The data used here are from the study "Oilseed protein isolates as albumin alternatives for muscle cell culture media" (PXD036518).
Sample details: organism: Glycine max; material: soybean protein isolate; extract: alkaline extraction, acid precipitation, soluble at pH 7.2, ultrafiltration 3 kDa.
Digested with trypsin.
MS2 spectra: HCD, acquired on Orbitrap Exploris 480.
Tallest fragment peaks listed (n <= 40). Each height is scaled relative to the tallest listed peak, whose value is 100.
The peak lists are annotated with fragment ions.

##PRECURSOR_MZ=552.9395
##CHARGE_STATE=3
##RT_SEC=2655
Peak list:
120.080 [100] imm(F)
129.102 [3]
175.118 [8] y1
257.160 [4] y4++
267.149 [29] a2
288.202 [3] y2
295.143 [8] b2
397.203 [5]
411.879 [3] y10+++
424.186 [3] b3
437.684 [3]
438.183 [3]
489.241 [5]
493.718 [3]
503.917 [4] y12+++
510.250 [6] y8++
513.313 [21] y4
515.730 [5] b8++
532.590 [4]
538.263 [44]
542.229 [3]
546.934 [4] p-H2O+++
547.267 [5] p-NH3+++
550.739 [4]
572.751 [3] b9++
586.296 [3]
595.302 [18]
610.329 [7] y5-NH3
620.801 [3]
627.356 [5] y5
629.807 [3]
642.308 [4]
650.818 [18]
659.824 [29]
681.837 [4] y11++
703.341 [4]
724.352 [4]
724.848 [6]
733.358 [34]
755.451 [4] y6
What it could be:
1. FFEITPEKNPQLR with a calcium ion in place of two protons (+37.947 Da); the site is not settled	90%